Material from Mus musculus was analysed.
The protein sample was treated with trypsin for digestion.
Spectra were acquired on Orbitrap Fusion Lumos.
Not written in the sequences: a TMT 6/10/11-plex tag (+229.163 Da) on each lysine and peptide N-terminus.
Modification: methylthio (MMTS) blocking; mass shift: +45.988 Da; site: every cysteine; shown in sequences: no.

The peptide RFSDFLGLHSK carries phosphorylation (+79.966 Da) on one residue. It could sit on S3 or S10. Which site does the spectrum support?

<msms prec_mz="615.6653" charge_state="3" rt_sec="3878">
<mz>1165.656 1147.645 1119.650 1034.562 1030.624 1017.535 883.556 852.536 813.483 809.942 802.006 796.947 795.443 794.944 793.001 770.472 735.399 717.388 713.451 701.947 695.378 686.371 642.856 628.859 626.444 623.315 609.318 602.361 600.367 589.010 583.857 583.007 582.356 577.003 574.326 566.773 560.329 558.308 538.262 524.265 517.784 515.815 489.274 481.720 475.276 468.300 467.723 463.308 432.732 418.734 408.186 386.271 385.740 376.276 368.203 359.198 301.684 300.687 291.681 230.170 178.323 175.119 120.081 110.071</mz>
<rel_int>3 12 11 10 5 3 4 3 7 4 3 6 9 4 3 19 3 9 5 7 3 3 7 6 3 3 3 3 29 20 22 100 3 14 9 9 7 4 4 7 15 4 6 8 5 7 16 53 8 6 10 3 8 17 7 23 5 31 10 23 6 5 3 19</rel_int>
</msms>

The peptide is RFS[Phospho]DFLGLHSK, with the modification on S3. Agreement with y3++ at 300.687, y2 at 463.308 and y3 at 600.367 is found for S3 but not for S10.

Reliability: high, 99%
Matched peaks: 110.071 is imm(H); 120.081 is imm(F); 230.170 is tag ion; 291.681 is y3-H2O++; 300.687 is y3++; 301.684 is b3-H3PO4++; 359.198 is b4-H3PO4++; 376.276 is y1; 385.740 is y5++; 386.271 is b1; 408.186 is b4++; 432.732 is b5-H3PO4++; 463.308 is y2; 481.720 is b5++; 489.274 is b6-H3PO4++; 515.815 is y7++; 517.784 is b7-H3PO4++; 538.262 is b6++; 566.773 is b7++; 574.326 is b8-H3PO4++; 582.356 is y3-H2O; 583.007 is prec-H3PO4+++; 600.367 is y3; 602.361 is b3-H3PO4; 623.315 is b8++; 642.856 is b9-H3PO4++; 686.371 is b10-H3PO4++; 713.451 is y4; 717.388 is b4-H3PO4; 770.472 is y5; 883.556 is y6; 1030.624 is y7; 1034.562 is b7-H3PO4; 1147.645 is b8-H3PO4